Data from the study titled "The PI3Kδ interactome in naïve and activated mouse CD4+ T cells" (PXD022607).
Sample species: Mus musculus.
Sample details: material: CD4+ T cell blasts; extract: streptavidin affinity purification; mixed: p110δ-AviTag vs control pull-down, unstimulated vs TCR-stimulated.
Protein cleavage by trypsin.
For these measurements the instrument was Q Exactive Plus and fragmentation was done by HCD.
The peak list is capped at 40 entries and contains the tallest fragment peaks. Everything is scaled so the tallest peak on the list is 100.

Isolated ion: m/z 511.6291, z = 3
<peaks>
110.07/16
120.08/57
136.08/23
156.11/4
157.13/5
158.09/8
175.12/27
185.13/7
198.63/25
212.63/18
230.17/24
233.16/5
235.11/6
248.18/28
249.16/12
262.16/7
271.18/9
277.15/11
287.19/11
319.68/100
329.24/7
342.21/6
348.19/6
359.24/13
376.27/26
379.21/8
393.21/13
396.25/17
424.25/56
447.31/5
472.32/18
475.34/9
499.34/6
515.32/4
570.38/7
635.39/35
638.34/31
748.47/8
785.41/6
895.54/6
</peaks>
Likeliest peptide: [TMT6plex]-GHVDFIYLALR
ID confidence: very high, 99%
Modifications: a TMT 6/10/11-plex tag on the N-terminus
Chemical formula: C70[13C]4H114N17[15N]O17
Precursor mass error: -3.9 ppm
Intensity explained: 80%
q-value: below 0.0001
From protein: Evolutionarily conserved signaling intermediate in Toll pathway, mitochondrial (Ecsit, Q9QZH6)
Precursor neutral mass: 1531.865 Da
Stretches of unproven order: A9-L10
Assigned peaks: immonium H at 110.07, immonium F at 120.08, immonium Y at 136.08, internal LA-28 at 157.13, y1-17 at 158.09, y1 at 175.12, internal LA at 185.13, b2^2 at 212.63, whole tag at 230.17, internal IY-28 at 249.16, b3^2 at 262.16, y2-17 at 271.18, internal IY at 277.15, b1 at 287.19, b4^2 at 319.68, y3-17 at 342.21, internal YLA at 348.19, y3 at 359.24, b5^2 at 393.21, a2 at 396.25, b2 at 424.25, y4 at 472.32, y5 at 635.39, b4 at 638.34, y6 at 748.47, b5 at 785.41, y7 at 895.54